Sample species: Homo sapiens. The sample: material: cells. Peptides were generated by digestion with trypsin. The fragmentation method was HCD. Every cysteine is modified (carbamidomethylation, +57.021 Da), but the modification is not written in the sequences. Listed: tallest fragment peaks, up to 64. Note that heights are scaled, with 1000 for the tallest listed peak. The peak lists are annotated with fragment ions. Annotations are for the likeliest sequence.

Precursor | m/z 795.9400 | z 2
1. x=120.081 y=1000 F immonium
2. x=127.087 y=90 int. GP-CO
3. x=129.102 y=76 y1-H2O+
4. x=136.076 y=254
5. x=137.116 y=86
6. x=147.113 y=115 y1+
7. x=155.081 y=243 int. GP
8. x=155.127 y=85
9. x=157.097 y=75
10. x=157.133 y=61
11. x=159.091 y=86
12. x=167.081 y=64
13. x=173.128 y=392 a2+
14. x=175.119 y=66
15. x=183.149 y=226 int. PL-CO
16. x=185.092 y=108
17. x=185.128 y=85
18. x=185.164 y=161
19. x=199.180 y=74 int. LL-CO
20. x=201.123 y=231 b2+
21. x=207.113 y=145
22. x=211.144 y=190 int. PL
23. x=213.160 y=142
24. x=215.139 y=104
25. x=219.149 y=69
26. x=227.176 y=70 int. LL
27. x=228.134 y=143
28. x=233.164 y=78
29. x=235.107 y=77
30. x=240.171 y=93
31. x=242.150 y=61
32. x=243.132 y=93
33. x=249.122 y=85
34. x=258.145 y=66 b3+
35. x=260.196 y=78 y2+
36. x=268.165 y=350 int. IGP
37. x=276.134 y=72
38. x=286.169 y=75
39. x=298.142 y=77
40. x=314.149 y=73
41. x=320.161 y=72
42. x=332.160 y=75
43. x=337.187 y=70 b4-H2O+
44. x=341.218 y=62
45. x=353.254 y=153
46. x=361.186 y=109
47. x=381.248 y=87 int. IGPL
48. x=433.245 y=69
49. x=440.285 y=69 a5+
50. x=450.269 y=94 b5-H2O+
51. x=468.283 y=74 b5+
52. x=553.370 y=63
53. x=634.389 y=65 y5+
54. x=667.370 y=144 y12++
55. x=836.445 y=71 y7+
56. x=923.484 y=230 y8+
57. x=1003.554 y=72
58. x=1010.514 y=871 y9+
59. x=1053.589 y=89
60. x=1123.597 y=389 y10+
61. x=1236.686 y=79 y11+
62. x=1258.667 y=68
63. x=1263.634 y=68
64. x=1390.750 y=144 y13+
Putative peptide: SIGPLLSSSDNFLLK (secure)
Molecular formula: C72H119N17O23
Monoisotopic mass: 1589.8665 Da
Precursor mass error: -0.6 ppm
Explained intensity: 62%
Protein match: Adhesion G protein-coupled receptor L4 (ADGRL4, Q9HBW9)
Position in protein: 304-318
Observed mass: 1589.865 Da